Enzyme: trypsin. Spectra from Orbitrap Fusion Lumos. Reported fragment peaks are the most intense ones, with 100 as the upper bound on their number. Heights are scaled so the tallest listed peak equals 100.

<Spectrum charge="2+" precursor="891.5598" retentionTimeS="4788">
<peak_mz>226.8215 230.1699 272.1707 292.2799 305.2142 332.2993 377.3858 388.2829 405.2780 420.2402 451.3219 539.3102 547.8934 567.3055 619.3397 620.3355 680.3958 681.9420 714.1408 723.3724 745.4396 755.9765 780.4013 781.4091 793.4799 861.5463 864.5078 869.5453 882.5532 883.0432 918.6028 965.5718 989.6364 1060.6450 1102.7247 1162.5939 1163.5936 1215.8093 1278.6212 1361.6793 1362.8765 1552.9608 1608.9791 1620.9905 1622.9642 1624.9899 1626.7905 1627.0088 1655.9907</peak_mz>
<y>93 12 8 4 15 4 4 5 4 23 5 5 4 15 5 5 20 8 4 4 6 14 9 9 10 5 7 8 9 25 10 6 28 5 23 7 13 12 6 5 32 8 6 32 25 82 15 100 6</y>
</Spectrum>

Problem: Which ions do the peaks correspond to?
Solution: {"y2": 272.17, "y5": 918.60, "y6": 989.64, "y7": 1102.72, "y8": 1215.81, "y9": 1362.88, "y9(2+)": 681.94, "b1": 420.24, "b2": 567.31, "b3": 680.40, "b4": 793.48, "b5": 864.51, "b8(2+)": 755.98, "a2": 539.31, "parent-H2O(2+)": 882.55, "parent-NH3(2+)": 883.04, "tag ion": 305.21}

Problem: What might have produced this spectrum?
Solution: {"[TMTpro]-DFLIATLK[TMTpro]PR": 0.99}

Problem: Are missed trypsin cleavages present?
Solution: None present.

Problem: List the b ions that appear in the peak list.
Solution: b1, b2, b3, b4, b5 and b8.